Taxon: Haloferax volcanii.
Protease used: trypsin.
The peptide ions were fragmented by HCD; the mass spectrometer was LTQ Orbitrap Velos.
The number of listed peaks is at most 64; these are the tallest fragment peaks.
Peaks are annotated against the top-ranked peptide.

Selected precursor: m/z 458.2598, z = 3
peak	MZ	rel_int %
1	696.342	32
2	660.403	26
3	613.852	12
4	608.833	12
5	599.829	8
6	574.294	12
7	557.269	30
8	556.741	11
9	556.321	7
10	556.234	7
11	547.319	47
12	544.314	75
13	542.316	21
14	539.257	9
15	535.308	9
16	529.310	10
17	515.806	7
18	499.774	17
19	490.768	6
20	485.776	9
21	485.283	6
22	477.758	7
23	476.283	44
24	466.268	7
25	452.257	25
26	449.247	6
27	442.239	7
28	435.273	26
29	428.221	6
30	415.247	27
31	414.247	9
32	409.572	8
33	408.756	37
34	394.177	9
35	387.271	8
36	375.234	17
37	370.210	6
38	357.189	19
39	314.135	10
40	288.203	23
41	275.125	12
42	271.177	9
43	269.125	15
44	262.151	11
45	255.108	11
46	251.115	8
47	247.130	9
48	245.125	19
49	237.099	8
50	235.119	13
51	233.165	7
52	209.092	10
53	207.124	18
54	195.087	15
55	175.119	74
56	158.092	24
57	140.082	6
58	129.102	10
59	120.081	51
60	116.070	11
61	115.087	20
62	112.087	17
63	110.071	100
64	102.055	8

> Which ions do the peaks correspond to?
175.119: y1
262.151: y2
375.234: y3
476.283: y4
547.319: y5
660.403: y6
408.756: y7++
466.268: y8++
515.806: y9++
544.314: y10++
415.247: y11+++
442.239: b4
557.269: b5
357.189: b6++
449.247: b8++
499.774: b9++
556.321: b10++
599.829: b11++
158.092: y1-NH3
245.125: y2-NH3
529.310: y5-H2O
535.308: y10-H2O++
613.852: y11-NH3++
269.125: b2-NH3
539.257: b5-H2O
696.342: b6-NH3
490.768: b9-H2O++
102.055: a1
414.247: a4
452.257: precursor-H2O+++
112.087: Imm-R-NH3

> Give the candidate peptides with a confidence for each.
ERGVDRLATLSR
Confidence: 99%
Competing matches: nothing close